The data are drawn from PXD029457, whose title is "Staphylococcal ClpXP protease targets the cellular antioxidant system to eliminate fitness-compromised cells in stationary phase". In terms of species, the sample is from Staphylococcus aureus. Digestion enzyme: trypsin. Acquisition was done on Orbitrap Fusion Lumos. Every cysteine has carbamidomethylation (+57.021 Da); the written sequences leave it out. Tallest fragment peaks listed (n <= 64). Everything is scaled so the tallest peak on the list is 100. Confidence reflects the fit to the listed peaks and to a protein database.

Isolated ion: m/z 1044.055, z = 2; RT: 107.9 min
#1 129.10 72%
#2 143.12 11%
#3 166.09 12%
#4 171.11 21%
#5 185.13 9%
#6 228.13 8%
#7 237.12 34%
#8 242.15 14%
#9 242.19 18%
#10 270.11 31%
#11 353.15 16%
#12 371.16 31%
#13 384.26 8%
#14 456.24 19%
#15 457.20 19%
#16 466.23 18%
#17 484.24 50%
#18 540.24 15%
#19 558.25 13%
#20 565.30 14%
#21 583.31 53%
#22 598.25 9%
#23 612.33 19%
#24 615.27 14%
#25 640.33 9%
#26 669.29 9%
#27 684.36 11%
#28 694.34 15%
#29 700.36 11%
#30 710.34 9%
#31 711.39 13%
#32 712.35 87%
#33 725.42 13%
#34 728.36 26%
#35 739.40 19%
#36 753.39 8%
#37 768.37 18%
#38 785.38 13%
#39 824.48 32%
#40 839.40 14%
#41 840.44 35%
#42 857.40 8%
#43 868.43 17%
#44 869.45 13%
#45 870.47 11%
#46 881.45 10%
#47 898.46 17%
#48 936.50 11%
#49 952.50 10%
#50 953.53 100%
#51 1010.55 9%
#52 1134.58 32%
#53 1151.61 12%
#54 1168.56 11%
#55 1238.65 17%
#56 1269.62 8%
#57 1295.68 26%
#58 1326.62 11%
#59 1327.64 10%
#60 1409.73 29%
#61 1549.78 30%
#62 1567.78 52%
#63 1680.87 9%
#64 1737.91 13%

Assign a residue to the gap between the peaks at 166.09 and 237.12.
The interval measures 71.03 and matches alanine (A), residue mass 71.04.

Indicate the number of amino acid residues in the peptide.
21 residues.

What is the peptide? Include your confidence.
1) IKPGDTIVEPTSGNTGIGLAF (very strong, 98%)

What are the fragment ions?
y1+ 166.09
internal GIG 228.13
y2+ 237.12
internal GLA 242.15
b2+ 242.19
internal PGD 270.11
internal PGDT 371.16
internal PTSGN 457.20
internal PGDTI 484.24
internal PTSGNT 558.25
internal PGDTIV 583.31
b6+ 612.33
b7+ 725.42
b8+ 824.48
b18++ 869.45
b9-NH3+ 936.50
b9+ 953.53
y12+ 1134.58
b12+ 1238.65
b13+ 1295.68
b14+ 1409.73
b16-H2O+ 1549.78
b17+ 1680.87

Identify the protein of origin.
Cysteine synthase (cysK, P63870), residues 63 to 83.

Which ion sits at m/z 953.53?
Peak m/z 953.53 -> b9+: the first 9 residues (IKPGDTIVE), charge 1+.